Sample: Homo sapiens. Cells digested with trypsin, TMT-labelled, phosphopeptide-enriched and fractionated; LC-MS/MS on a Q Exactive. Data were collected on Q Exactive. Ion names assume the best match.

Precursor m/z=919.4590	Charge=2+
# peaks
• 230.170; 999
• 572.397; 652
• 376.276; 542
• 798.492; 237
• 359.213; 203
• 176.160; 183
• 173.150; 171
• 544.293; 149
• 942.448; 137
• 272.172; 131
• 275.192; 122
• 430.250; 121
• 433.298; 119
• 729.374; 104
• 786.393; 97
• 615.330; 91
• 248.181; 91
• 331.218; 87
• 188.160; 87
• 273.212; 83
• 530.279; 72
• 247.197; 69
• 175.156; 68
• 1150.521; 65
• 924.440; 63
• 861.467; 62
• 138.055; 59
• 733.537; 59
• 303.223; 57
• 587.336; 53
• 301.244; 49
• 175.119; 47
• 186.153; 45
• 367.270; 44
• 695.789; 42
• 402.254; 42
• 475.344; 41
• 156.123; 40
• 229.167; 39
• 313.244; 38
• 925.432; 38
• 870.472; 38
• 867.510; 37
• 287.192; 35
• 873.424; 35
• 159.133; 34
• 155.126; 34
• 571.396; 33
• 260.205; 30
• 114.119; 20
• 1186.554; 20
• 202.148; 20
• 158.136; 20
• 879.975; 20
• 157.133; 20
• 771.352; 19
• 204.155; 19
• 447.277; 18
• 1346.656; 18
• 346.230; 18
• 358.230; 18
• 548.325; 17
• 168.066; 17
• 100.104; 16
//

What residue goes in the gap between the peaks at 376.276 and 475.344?
It works out to 99.068, which fits valine (V) (residue mass 99.068).

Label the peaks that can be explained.
y1 +K[TMT6plex]: 376.276
y2 +V: 475.344
y3 +P: 572.397
y5 +PE: 798.492
b1 +[TMT6plex]-E: 359.213
b2 +A: 430.250
b3 +N: 544.293
b4 +A: 615.330
b5 +N: 729.374
b6 +G: 786.393
b7 +S: 873.424
y6-H3PO4: 867.510
b8-H3PO4: 942.448
a1: 331.218
a2: 402.254
a4: 587.336
precursor-H3PO4++: 870.472
intact tag: 230.170

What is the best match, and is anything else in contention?
[TMT6plex]-EANANGSS[Phospho]PEPVK[TMT6plex] 0.98

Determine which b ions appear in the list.
b1, b2, b3, b4, b5, b6 and b7.

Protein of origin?
MAP7 domain-containing protein 1 (MAP7D1, Q3KQU3), residues 735 to 747.

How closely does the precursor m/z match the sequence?
With a calculated m/z of 919.4585, the error comes to +0.5 ppm.